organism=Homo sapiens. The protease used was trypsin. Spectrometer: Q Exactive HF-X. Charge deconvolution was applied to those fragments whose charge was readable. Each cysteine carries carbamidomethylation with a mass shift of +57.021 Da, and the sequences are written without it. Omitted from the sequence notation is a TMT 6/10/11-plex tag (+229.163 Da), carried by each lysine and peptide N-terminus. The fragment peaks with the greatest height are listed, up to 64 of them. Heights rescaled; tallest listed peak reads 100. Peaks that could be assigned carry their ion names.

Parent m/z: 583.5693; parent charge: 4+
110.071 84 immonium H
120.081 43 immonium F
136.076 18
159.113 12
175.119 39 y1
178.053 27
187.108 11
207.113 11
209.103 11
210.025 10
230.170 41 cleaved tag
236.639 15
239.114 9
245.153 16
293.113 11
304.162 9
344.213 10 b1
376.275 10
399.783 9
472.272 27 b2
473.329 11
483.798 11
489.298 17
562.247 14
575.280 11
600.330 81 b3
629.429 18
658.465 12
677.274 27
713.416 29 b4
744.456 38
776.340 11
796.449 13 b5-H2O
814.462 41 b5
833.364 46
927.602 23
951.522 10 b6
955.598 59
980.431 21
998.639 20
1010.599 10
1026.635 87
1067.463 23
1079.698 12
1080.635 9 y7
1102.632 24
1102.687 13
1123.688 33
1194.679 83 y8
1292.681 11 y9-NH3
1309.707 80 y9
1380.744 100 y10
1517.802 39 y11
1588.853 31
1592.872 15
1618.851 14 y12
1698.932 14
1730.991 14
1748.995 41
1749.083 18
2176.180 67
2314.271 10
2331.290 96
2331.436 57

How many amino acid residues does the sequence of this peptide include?
The peptide has 16 residues.

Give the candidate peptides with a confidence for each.
NQQITHAN[+0.9840]NTVSNFKR [95%]

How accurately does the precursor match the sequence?
Expected m/z 583.5697; deviation -0.7 ppm.

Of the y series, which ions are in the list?
y1, y7, y8, y9, y10, y11 and y12.

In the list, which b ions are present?
b1, b2, b3, b4, b5 and b6.

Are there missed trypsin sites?
Cleavage was missed after K15, for a total of 1.